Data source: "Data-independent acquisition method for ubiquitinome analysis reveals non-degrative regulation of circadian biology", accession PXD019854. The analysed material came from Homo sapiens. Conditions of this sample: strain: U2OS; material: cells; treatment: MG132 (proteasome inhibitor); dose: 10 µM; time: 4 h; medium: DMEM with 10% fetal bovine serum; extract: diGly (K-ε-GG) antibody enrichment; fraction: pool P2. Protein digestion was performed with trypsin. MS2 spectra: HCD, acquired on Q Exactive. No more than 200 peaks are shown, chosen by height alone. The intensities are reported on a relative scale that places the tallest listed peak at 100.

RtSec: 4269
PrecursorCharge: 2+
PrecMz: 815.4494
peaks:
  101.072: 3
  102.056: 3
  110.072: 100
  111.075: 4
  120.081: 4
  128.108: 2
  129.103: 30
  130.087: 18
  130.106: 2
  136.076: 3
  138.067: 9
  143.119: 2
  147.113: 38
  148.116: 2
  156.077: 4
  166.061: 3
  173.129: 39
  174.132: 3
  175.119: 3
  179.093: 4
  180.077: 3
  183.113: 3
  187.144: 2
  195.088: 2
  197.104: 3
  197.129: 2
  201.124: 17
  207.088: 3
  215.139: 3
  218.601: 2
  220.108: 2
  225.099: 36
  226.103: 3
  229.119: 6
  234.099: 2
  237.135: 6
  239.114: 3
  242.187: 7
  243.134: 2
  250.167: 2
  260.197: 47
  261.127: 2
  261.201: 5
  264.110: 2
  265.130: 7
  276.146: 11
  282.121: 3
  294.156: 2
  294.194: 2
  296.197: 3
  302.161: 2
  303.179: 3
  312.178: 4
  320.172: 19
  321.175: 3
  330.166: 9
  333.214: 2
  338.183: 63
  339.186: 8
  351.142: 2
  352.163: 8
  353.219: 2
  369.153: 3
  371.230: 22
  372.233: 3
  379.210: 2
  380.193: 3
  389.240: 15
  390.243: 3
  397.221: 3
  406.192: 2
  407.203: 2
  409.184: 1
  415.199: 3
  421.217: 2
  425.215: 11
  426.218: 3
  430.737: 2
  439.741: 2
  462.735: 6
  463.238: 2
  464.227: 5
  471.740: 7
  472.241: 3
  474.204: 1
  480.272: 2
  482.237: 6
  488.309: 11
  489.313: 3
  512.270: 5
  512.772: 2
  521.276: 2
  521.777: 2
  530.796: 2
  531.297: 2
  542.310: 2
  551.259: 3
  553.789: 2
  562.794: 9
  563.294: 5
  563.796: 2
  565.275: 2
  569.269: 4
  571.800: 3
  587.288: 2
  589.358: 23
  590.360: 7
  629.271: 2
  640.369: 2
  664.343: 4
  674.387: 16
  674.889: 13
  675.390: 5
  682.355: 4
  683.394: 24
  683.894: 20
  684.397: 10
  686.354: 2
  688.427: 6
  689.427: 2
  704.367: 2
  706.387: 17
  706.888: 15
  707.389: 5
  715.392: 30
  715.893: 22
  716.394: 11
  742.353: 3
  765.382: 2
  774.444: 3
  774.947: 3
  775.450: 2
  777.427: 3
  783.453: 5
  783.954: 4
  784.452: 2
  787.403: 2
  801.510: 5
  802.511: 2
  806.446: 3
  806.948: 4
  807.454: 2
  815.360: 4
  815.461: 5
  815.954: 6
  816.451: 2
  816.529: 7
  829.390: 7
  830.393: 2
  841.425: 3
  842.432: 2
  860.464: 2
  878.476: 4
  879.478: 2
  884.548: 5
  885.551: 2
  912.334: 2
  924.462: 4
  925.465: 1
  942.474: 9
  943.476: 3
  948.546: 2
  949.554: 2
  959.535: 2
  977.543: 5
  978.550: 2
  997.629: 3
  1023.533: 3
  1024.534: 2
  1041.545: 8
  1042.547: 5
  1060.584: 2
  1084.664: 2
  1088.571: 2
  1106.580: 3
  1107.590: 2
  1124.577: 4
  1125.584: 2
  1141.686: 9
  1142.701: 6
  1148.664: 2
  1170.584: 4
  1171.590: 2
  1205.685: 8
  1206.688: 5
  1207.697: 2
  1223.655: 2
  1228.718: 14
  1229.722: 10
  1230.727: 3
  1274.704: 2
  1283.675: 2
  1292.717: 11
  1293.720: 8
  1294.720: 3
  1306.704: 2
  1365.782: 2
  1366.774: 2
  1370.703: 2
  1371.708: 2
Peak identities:
147.11 y1 +K
260.20 y2 +L
389.24 y3 +E
488.31 y4 +V
589.36 y5 +T
688.43 y6 +V
801.51 y7 +L
948.55 y8 +M[+15.9949]
1148.66 y10 +SL
1205.69 y11 +G
1292.72 y12 +S
715.39 y13++ +H
201.12 b2 +TV
338.18 b3 +H
425.22 b4 +S
482.24 b5 +G
569.27 b6 +S
682.36 b7 +L
829.39 b8 +M[+15.9949]
415.20 b8++
942.47 b9 +L
471.74 b9++
1041.55 b10 +V
521.28 b10++
571.80 b11++ +T
1370.70 b13 +VE
129.10 y1-H2O
130.09 y1-NH3
242.19 y2-H2O
371.23 y3-H2O
884.55 y8-CH4SO
997.63 y9-CH4SO
1084.66 y10-CH4SO
1141.69 y11-CH4SO
1228.72 y12-CH4SO
1274.70 y12-H2O
1365.78 y13-CH4SO
683.39 y13-CH4SO++
706.39 y13-H2O++
183.11 b2-H2O
320.17 b3-H2O
407.20 b4-H2O
464.23 b5-H2O
551.26 b6-H2O
664.34 b7-H2O
406.19 b8-H2O++
878.48 b9-CH4SO
924.46 b9-H2O
462.74 b9-H2O++
977.54 b10-CH4SO
1023.53 b10-H2O
512.27 b10-H2O++
1124.58 b11-H2O
562.79 b11-H2O++
1223.66 b12-H2O
1306.70 b13-CH4SO
173.13 a2
397.22 a4
783.45 precursor-CH4SO++
806.45 precursor-H2O++
197.10 HS-CO internal
207.09 HS-H2O internal
215.14 EL-CO internal
225.10 HS internal
229.12 VE internal
237.14 VH internal
243.13 EL internal
261.13 LM[+15.9949] internal
264.11 HSG-H2O internal
282.12 HSG internal
330.17 TVE internal
369.15 HSGS internal
102.06 E immonium
110.07 H immonium
111.08 H immonium isotope
130.11 y1-H2O isotope
148.12 y1 isotope
174.13 a2 isotope
226.10 HS internal isotope
261.20 y2 isotope
321.18 b3-H2O isotope
339.19 b3 isotope
372.23 y3-H2O isotope
390.24 y3 isotope
426.22 b4 isotope
463.24 b9-H2O++ isotope
472.24 b9++ isotope
489.31 y4 isotope
512.77 b10-H2O++ isotope
521.78 b10++ isotope
563.29 b11-H2O++ isotope
563.80 b11-H2O++ 2nd isotope
590.36 y5 isotope
683.89 y13-CH4SO++ isotope
684.40 y13-CH4SO++ 2nd isotope
689.43 y6 isotope
706.89 y13-H2O++ isotope
707.39 y13-H2O++ 2nd isotope
715.89 y13++ isotope
716.39 y13++ 2nd isotope
783.95 precursor-CH4SO++ isotope
784.45 precursor-CH4SO++ 2nd isotope
802.51 y7 isotope
806.95 precursor-H2O++ isotope
807.45 precursor-H2O++ 2nd isotope
830.39 b8 isotope
879.48 b9-CH4SO isotope
885.55 y8-CH4SO isotope
925.47 b9-H2O isotope
943.48 b9 isotope
949.55 y8 isotope
978.55 b10-CH4SO isotope
1024.53 b10-H2O isotope
1042.55 b10 isotope
1125.58 b11-H2O isotope
1206.69 y11 isotope
1207.70 y11 2nd isotope
1229.72 y12-CH4SO isotope
1230.73 y12-CH4SO 2nd isotope
1293.72 y12 isotope
1294.72 y12 2nd isotope
1366.77 y13-CH4SO isotope
1371.71 b13 isotope
Candidate: TVHSGSLM[+15.9949]LVTVELK, near certain, 99%
PTMs: oxidation on M8 | Molecular formula: C71H124N18O23S | Theoretical neutral mass: 1628.8807 Da | Mass error: +2.1 ppm | Cleavages seen: 13 of 14 | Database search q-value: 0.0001 | Protein: AP-3 complex subunit beta-1 (AP3B1, O00203) | Location: 1049-1063 | Neutral mass: 1628.884 Da | Order taken from the database: T1-V2